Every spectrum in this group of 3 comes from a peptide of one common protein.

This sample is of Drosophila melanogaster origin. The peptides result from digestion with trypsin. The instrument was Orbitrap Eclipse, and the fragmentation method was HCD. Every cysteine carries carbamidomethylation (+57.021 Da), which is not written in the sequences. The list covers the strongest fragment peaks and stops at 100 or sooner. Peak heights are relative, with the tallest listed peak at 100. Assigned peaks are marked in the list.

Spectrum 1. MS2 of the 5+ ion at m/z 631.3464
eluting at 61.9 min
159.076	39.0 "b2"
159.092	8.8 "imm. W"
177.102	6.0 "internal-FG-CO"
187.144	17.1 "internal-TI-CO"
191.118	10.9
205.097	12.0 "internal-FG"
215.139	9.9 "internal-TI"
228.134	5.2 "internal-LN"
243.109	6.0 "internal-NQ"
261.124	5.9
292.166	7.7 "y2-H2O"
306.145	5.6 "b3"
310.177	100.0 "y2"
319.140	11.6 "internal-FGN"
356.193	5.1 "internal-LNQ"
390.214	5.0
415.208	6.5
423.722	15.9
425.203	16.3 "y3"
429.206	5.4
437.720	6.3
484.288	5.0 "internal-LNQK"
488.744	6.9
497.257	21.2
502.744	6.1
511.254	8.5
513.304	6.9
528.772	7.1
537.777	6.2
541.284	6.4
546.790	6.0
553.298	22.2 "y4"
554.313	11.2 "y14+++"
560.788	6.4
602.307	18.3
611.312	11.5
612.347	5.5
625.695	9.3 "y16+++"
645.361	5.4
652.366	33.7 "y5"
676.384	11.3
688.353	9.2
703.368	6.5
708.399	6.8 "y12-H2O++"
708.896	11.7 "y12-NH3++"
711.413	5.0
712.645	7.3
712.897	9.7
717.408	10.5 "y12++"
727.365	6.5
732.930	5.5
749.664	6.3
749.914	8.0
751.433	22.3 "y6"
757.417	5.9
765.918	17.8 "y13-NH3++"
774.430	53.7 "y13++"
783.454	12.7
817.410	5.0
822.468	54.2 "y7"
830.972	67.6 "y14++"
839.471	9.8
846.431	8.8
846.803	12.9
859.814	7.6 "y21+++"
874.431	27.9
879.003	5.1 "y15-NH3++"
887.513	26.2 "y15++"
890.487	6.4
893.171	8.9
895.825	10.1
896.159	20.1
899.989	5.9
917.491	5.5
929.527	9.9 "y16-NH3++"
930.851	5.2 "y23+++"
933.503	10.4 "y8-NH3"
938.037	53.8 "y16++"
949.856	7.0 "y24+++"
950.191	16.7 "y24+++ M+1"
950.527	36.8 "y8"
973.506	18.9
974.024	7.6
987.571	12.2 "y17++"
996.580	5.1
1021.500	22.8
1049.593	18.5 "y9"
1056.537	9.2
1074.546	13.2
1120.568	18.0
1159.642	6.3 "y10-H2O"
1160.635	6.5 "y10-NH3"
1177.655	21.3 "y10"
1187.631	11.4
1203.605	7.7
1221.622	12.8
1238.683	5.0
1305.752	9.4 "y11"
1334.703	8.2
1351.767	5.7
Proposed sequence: SAFGNVNRWFVTILNQKQVQAVVKDYK
Estimated confidence: confident

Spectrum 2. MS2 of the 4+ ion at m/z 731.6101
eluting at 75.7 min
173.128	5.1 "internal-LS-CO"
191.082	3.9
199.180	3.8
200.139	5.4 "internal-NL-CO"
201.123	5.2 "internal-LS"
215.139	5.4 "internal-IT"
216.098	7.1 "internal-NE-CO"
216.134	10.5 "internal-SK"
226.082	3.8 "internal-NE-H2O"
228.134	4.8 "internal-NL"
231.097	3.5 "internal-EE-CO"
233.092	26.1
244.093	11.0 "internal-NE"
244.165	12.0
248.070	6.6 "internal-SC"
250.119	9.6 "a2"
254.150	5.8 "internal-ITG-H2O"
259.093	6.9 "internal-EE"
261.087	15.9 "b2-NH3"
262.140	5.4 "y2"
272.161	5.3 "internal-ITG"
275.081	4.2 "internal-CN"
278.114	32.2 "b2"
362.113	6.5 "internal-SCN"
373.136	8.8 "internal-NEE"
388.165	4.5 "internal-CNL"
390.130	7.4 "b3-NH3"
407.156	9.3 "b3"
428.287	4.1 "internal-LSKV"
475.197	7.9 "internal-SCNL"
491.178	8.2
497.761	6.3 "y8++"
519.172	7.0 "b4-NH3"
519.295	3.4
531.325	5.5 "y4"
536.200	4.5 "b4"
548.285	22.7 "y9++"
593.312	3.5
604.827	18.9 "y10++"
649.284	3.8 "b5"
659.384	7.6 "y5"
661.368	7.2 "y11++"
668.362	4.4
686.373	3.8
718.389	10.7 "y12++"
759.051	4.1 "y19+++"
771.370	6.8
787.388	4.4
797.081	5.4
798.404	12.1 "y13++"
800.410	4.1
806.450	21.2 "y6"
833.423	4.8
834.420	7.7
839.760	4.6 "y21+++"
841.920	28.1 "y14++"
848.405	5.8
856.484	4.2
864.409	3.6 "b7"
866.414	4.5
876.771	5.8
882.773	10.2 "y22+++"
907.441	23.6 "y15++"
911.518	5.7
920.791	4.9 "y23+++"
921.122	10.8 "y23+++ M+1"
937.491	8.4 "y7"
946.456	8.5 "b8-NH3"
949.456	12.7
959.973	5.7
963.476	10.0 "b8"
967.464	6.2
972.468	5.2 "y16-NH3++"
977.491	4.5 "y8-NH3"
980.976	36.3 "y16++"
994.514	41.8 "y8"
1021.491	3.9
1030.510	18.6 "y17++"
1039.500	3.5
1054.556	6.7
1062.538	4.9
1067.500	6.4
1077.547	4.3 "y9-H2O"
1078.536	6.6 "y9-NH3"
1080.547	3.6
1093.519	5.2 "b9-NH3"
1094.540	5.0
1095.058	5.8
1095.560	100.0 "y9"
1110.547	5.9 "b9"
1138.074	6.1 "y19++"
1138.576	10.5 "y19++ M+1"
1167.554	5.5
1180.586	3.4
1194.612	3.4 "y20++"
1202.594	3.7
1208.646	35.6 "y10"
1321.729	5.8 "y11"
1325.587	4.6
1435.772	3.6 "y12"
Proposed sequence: YNEELSKVFMSCNLITGMFQRLDK
Estimated confidence: confident

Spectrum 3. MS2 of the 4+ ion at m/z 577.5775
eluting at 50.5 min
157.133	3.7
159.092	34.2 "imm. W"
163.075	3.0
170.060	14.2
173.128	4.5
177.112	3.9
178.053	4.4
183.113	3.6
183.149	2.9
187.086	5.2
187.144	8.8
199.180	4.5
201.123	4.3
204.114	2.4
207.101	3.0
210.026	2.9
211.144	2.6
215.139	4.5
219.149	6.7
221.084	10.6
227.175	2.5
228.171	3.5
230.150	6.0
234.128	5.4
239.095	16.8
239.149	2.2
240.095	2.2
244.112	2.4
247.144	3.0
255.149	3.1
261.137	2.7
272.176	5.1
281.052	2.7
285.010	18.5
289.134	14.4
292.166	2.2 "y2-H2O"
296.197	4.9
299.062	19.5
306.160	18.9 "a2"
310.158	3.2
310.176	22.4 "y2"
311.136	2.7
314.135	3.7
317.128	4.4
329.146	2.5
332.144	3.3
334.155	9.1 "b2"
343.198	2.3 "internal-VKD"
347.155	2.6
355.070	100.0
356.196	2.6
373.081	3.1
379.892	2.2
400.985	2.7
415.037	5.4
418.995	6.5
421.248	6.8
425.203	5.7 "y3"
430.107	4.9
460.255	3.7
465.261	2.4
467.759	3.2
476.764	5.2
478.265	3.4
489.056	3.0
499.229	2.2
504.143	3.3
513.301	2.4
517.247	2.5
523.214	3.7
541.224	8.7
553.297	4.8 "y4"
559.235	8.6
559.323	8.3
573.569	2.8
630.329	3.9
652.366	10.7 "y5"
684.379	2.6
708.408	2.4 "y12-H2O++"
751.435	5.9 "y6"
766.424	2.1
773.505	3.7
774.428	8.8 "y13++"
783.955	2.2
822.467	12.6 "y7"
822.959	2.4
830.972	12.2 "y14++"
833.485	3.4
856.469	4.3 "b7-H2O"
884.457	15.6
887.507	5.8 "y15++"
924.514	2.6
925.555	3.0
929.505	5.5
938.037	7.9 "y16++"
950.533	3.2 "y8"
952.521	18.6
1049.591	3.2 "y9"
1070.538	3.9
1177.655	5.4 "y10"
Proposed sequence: WFVTILNQKQVQAVVKDYK
Estimated confidence: confident

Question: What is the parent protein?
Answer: Elongation factor 1-gamma (eEF1gamma, Q9NJH0).

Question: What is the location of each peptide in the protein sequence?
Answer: SAFGNVNRWFVTILNQKQVQAVVKDYK (178-204), WFVTILNQKQVQAVVKDYK (186-204), YNEELSKVFMSCNLITGMFQRLDK (323-346).

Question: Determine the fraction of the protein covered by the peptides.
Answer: That is 51 of 431 residues, so 12%.